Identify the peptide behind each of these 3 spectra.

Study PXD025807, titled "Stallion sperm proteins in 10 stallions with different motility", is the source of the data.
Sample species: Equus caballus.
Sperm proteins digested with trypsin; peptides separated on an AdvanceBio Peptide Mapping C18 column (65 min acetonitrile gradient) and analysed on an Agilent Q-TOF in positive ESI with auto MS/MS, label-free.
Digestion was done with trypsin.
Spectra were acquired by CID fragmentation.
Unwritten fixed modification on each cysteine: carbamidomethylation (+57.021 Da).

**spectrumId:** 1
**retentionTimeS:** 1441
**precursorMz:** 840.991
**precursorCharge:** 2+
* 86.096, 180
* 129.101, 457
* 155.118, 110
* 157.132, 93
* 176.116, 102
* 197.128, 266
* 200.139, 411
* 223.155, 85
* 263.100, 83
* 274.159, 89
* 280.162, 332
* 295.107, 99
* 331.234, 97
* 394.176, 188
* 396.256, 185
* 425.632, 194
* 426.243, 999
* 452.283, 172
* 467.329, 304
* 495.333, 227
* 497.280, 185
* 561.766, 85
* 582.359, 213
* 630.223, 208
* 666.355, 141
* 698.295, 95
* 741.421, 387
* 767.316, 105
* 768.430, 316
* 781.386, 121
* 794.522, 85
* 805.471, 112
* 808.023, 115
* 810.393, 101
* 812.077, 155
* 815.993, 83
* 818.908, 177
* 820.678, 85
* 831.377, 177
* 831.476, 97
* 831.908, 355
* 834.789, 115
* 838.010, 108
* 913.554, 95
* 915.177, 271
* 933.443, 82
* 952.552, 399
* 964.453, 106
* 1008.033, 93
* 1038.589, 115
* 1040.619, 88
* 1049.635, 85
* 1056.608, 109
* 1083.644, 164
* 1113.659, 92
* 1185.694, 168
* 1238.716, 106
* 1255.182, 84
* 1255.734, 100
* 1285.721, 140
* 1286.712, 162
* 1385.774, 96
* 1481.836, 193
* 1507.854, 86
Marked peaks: y4 426.24; y5 497.28; y8 768.43; y10 952.55; y13 1285.72; y15 1481.84; y15²⁺ 741.42; y16²⁺ 805.47; b2 200.14; b4 396.26; b5 495.33; b6 582.36; b9 913.55; b11 1083.64; b13 1255.73; b3-NH3 280.16; b13-NH3 1238.72; a5 467.33; internal-PV 197.13; imm(L/I) 86.10
Peptide call: AKPVVSFIAGLTAPPGR (99%)
Cleavages seen: 10 of 16 | Neutral mass: 1679.967 Da

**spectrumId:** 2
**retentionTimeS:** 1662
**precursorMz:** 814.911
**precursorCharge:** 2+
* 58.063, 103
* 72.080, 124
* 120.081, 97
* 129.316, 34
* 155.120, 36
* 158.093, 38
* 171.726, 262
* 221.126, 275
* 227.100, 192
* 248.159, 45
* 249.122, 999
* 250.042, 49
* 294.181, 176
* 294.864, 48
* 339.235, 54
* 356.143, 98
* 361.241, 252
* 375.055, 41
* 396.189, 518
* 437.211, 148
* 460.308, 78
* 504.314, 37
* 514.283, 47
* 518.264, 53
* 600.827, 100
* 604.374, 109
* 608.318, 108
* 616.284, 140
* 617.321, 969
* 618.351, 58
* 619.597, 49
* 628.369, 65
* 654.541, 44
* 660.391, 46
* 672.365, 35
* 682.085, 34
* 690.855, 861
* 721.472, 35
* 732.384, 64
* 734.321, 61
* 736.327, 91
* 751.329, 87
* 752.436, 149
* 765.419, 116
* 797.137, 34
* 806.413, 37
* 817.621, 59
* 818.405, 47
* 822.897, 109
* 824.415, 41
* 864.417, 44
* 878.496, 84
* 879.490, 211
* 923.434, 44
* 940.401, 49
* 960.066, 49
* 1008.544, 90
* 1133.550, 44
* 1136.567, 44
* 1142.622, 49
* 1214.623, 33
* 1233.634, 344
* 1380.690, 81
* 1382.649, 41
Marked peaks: y2 248.16; y3 361.24; y4 460.31; y7 765.42; y8 878.50; y10 1136.57; y11 1233.63; y11²⁺ 617.32; y12 1380.69; y12²⁺ 690.86; b2 249.12; b3 396.19; b6 751.33; b7 864.42; y11-H2O²⁺ 608.32; a2 221.13; precursor-NH3²⁺ 806.41; internal-PE 227.10; internal-PEE 356.14; imm(V) 72.08; imm(F) 120.08
Peptide call: TFFPEEISSMVLTK (99%)
Cleavages seen: 8 of 13 | Neutral mass: 1627.807 Da

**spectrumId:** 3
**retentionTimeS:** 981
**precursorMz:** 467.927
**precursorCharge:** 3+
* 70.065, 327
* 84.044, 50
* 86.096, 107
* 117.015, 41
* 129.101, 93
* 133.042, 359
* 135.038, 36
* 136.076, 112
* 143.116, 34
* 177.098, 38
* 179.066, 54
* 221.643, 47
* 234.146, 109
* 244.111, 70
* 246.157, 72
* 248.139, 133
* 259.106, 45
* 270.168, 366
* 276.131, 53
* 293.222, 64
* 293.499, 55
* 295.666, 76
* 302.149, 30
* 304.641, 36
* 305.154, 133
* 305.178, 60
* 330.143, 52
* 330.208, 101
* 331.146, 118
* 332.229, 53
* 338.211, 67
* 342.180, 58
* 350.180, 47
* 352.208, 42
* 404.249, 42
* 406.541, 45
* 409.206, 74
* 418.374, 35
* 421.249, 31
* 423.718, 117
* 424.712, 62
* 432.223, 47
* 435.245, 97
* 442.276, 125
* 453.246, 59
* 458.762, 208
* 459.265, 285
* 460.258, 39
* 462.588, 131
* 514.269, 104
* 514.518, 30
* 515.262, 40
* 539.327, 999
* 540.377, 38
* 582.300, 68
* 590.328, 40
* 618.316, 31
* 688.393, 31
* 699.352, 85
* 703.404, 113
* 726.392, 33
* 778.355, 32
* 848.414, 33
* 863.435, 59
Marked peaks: y2 246.16; y4 442.28; y4²⁺ 221.64; y5 539.33; y5²⁺ 270.17; y6 699.35; y6²⁺ 350.18; y8²⁺ 435.25; b5 590.33; b5²⁺ 295.67; b6 703.40; b6²⁺ 352.21; b7 863.44; b7²⁺ 432.22; b7-NH3²⁺ 423.72; imm(P) 70.07; imm(Q-NH3) 84.04; imm(L/I) 86.10; imm(C(cam)) 133.04; imm(Y) 136.08
Peptide call: LKYQGLCPPVAR (98%)
Cleavages seen: 6 of 11 | Neutral mass: 1400.759 Da